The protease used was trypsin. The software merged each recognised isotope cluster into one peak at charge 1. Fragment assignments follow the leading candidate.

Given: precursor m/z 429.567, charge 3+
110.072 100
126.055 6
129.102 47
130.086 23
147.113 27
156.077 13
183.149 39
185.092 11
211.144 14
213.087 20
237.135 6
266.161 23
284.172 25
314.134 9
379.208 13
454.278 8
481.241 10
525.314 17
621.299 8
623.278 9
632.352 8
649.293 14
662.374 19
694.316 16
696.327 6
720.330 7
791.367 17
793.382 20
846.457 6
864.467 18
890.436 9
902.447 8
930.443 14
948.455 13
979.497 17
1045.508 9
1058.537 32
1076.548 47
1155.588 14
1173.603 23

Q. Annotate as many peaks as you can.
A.
* 147.113 = y1
* 284.172 = y2
* 454.278 = y4
* 525.314 = y5
* 662.374 = y6
* 864.467 = y8
* 979.497 = y9
* 1076.548 = y10
* 1173.603 = y11
* 211.144 = b2
* 129.102 = y1-18
* 130.086 = y1-17
* 266.161 = y2-18
* 846.457 = y8-18
* 1058.537 = y10-18
* 1155.588 = y11-18
* 183.149 = a2
* 185.092 = int. PD-28
* 213.087 = int. PD
* 237.135 = int. VH
* 314.134 = int. PDT
* 379.208 = int. HAAV
* 623.278 = int. PDTTHA
* 649.293 = int. PPDTTH
* 110.072 = immonium H

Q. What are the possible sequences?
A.
1. LPPDTTHAAVHK [0.99]

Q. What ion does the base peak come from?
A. It is immonium H at m/z 110.072: the immonium ion of histidine.

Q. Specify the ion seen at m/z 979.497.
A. The ion at m/z 979.497 is y9, corresponding to the last 9 residues (DTTHAAVHK), charge 1+.

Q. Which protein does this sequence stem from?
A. Nuclear pore complex protein Nup98-Nup96 (LOC118280944, A0A9R0F2A6, Spodoptera frugiperda), residues 1827 to 1838 (not unique: other genes encoding it, 1).

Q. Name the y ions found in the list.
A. y1, y2, y4, y5, y6, y8, y9, y10 and y11.